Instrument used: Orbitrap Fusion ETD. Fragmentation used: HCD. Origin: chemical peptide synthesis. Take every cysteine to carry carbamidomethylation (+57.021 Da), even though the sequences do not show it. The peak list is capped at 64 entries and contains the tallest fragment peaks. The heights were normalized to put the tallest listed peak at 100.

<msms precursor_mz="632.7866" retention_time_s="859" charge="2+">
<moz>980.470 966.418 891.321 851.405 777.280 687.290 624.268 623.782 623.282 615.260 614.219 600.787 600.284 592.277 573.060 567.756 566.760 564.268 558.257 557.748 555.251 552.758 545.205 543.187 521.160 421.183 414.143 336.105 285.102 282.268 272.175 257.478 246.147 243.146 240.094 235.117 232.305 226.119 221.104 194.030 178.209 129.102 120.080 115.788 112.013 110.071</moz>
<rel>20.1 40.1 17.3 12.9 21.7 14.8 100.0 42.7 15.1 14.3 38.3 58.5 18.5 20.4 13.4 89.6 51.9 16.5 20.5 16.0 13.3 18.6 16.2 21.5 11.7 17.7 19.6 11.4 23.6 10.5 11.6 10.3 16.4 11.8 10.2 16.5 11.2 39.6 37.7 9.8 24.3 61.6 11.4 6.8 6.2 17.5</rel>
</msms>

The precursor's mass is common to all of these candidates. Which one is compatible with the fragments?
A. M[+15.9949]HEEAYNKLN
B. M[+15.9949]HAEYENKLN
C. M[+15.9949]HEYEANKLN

Choose A, M[+15.9949]HEEAYNKLN. Compare the matched b and y ions: 10 for A, 6 for B and 8 for C.

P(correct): 99%
Assigned peaks:
m/z 110.071: H immonium
m/z 221.104: b2-CH4SO
m/z 246.147: y2
m/z 285.102: b2
m/z 414.143: b3
m/z 543.187: b4
m/z 557.748: b9-H2O(2+)
m/z 558.257: b9-NH3(2+)
m/z 566.760: b9(2+)
m/z 600.787: p-CH4SO(2+)
m/z 614.219: b5
m/z 623.782: p-H2O(2+)
m/z 624.268: p-NH3(2+)
m/z 777.280: b6
m/z 851.405: y7
m/z 891.321: b7
m/z 980.470: y8